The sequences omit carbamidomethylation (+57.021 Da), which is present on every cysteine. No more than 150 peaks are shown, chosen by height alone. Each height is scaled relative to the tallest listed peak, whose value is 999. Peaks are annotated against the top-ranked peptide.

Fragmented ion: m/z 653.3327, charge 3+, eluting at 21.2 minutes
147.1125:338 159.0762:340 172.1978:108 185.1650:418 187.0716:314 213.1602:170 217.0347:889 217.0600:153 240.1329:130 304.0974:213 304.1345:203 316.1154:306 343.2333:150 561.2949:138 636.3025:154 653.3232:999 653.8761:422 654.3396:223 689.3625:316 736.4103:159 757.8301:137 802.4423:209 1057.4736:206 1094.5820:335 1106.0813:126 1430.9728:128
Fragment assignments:
mz,ion
147.1125,y1 +K
561.2949,y4 +EER
689.3625,y5 +Q
802.4423,y6 +L
187.0716,b2 +DA
316.1154,b3 +E
1057.4736,b9
159.0762,a2
Peptide: DAELQQKDEVLQEERK
Confidence: 90%
Modified residues: none
Elemental formula: C81H136N24O32
Share of listed intensity explained: 30%
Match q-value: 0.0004
Source protein: Golgin B1 (GOLGB1, A0AAA9SMB5)
Residues: 71-86
Neutral mass: 1956.976 Da

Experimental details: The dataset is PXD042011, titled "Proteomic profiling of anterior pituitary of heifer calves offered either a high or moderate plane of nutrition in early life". Organism(s): Bos taurus. The sample: material: anterior pituitary; time: 21 weeks of age. Peptides were produced with trypsin as the protease. The mass spectrometer used was Q Exactive HF, with HCD as the fragmentation method.